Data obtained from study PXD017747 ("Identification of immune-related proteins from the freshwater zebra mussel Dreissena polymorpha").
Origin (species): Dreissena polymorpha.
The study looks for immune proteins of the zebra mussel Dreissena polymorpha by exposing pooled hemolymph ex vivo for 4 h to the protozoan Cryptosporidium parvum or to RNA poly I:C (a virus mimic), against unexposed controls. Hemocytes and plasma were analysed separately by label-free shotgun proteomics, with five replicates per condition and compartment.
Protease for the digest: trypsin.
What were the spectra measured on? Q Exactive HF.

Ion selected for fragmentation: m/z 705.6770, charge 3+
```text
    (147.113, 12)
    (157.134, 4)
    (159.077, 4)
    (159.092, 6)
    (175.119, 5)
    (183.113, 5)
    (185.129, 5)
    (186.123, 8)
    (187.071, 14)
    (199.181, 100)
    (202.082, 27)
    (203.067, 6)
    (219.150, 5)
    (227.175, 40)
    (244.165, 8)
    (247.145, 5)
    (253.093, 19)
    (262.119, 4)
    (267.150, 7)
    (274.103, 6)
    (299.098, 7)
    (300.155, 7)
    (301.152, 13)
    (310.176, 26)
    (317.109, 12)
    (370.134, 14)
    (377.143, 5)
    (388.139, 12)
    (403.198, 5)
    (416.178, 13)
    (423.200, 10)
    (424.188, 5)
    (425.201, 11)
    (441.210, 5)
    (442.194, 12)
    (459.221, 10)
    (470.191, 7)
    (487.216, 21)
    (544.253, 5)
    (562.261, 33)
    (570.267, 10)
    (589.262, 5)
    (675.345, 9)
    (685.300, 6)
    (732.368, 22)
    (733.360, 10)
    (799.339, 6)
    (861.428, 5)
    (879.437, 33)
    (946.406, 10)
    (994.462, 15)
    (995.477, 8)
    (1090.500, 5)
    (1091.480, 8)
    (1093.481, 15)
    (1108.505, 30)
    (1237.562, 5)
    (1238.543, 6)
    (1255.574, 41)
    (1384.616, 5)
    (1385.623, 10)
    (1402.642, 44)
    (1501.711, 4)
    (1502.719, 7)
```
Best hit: ILADSNVFFNDFGLHDYK (high)
Theoretical neutral mass: 2114.0109 Da
Error: -0.8 ppm
Bonds covered: 13 of 17
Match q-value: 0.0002
Source protein: Uncharacterized protein (DPMN_105037, A0A9D4HGB3)
Taxon: Dreissena polymorpha
Order not fixed by the main ion series: A3-N6
Peak identities: {"199.181": "a2+", "1402.642": "y11+", "1255.574": "y10+", "227.175": "b2+", "879.437": "y7+", "562.261": "y4+", "1108.505": "y9+", "202.082": "int SN", "310.176": "y2+", "732.368": "y6+", "253.093": "int HD", "994.462": "y8+", "187.071": "int AD", "416.178": "int DSNV", "301.152": "int SNV", "317.109": "int DSN", "147.113": "y1+", "425.201": "y3+", "423.200": "int GLHD", "1385.623": "y11-NH3+", "675.345": "y5+", "1091.480": "y9-NH3+", "300.155": "int LAD", "299.098": "int DSN-H2O", "1502.719": "y12+ isotope", "1238.543": "y10-NH3+", "274.103": "int ADS", "203.067": "int DS", "219.150": "int VF-CO", "377.143": "int FND", "1237.562": "y10-H2O+", "861.428": "y7-H2O+", "1090.500": "y9-H2O+", "247.145": "int VF", "544.253": "y4-H2O+", "185.129": "int LA", "262.119": "int FN", "1501.711": "y12+", "157.134": "int LA-CO", "159.077": "int AD-CO"}